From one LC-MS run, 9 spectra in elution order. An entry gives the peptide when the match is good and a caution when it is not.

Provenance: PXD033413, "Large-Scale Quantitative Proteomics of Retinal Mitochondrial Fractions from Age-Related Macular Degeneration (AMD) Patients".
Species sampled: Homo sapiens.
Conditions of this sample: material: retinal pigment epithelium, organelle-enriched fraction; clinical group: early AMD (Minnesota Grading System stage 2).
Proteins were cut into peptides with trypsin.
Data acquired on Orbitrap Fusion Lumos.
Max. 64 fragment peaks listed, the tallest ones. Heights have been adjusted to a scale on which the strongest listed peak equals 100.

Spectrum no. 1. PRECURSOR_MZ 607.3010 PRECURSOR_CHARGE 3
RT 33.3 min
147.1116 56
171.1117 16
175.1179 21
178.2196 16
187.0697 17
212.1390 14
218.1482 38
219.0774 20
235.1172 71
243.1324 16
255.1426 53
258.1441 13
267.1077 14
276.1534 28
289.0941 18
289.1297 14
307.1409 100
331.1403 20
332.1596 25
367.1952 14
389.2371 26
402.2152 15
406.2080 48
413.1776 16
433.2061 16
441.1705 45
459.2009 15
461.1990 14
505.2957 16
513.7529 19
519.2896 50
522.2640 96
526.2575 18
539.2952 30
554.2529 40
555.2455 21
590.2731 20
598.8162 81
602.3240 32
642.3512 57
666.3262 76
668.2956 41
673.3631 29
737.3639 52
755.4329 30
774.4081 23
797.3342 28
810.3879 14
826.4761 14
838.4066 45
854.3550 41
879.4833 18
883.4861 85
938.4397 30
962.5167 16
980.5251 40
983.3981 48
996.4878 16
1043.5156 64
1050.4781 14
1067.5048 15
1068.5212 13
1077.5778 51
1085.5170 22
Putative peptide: none found

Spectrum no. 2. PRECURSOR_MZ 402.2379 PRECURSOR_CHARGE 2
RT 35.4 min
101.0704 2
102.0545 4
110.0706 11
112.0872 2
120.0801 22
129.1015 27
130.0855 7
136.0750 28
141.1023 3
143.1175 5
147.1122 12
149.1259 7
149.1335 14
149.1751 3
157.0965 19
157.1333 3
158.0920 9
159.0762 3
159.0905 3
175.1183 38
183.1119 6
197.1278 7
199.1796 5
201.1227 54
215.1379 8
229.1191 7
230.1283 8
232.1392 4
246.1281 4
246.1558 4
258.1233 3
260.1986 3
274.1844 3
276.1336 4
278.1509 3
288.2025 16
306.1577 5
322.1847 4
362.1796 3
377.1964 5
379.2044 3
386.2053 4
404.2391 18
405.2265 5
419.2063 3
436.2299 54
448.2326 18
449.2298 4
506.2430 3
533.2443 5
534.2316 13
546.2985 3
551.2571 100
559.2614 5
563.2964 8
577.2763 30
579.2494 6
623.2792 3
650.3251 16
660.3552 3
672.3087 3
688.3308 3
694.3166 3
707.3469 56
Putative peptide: none found

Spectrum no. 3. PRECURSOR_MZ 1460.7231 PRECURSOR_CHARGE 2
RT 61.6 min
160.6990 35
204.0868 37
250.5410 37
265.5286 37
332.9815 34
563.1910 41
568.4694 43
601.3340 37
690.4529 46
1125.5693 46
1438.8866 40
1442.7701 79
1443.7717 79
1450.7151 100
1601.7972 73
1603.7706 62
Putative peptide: unidentified

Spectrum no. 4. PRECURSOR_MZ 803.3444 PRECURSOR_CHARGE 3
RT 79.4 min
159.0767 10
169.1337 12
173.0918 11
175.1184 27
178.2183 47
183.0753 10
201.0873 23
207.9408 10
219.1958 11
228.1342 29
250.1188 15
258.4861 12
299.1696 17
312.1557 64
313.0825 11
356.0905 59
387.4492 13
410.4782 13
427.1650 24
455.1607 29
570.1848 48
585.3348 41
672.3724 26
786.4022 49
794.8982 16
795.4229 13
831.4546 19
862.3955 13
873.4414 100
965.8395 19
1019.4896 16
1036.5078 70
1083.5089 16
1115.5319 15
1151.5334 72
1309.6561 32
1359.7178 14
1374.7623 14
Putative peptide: unknown

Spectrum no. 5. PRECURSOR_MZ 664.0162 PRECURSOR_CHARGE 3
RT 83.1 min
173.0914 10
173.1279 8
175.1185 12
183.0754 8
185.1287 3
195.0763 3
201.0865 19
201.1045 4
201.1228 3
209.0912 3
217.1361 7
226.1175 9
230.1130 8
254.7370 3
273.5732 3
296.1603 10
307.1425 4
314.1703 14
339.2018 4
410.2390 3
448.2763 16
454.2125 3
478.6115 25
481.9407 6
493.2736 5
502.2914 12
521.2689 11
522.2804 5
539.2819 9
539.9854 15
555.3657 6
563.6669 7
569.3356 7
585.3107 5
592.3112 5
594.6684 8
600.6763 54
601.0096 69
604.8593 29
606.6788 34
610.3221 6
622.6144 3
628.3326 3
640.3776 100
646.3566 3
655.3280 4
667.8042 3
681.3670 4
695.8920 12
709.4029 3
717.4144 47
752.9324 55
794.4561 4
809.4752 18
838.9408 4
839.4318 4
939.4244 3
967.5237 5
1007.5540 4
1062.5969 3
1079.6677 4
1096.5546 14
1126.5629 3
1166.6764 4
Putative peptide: no peptide assigned

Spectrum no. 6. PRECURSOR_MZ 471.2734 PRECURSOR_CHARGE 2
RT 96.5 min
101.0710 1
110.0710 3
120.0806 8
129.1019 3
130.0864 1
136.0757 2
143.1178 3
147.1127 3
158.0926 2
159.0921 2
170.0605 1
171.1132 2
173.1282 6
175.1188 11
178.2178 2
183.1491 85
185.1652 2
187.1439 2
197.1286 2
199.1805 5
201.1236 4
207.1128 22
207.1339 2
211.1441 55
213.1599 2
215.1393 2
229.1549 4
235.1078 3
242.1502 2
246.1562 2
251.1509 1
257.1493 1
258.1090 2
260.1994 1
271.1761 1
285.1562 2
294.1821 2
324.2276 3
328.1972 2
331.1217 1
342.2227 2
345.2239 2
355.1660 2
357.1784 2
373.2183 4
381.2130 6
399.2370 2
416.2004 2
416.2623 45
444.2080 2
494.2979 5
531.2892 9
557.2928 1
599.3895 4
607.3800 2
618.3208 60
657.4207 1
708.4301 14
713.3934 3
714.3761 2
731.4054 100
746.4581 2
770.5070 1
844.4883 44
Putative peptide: no confident match

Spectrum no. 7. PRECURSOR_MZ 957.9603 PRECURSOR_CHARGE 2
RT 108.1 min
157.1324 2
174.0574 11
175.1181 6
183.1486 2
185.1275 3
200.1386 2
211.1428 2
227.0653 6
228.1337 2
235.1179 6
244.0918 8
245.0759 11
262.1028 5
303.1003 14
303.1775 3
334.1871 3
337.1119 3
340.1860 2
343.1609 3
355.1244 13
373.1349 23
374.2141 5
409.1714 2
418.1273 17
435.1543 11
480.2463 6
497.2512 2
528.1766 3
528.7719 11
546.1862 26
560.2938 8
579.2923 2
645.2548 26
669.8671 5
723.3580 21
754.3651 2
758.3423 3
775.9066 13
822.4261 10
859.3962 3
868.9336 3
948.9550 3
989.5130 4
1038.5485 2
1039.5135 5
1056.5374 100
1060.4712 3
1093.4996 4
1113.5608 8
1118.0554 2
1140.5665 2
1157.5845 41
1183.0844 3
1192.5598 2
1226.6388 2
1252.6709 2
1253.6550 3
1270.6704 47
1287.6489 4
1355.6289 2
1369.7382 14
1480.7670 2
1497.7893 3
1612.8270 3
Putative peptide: not identified

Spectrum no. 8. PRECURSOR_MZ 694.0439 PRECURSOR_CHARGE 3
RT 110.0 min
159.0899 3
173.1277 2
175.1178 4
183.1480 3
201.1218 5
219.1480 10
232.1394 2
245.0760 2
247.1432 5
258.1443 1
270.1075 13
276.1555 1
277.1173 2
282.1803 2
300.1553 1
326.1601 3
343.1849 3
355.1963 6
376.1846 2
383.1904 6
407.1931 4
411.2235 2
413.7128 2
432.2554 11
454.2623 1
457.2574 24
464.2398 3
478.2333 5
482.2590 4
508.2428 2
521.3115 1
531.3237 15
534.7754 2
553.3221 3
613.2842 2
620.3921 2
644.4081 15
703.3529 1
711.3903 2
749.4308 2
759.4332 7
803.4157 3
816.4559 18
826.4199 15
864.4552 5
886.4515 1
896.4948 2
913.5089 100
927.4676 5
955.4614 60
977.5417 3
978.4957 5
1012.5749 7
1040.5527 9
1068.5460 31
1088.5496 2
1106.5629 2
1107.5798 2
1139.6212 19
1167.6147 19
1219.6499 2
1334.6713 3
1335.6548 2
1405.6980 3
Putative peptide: WRPIASDEIVPGDIVSIGR
Posterior probability: 99%
Alternatives: none in contention
Molecular formula: C93H150N26O28
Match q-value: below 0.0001
Fragment ions:
ion	m/z
y1	175.12
y2	232.14
y4	432.26
y5	531.32
y6	644.41
y7	759.43
y8	816.46
y9	913.51
y9^2+	457.26
y10	1012.57
b2	343.18
b4	553.32
b6	711.39
b7	826.42
b7^2+	413.71
b8	955.46
b8^2+	478.23
b9	1068.55
b9^2+	534.78
b10	1167.61
b2-17	326.16
a8	927.47
a9	1040.55
a10	1139.62
internal SI-28	173.13
internal SI	201.12
internal DE	245.08
internal SIG	258.14
internal PGD	270.11
internal PIA	282.18
internal PGDI	383.19
internal PGDIV	482.26
internal PIASDE	613.28
imm(W)	159.09

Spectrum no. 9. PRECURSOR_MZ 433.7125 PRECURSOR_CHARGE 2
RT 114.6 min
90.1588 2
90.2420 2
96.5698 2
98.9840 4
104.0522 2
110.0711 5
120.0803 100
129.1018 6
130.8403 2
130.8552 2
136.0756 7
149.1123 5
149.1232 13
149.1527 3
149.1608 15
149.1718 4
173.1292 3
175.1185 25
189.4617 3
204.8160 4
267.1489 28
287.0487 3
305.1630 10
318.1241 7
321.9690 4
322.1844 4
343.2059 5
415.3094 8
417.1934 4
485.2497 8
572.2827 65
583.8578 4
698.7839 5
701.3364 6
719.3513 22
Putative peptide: not identified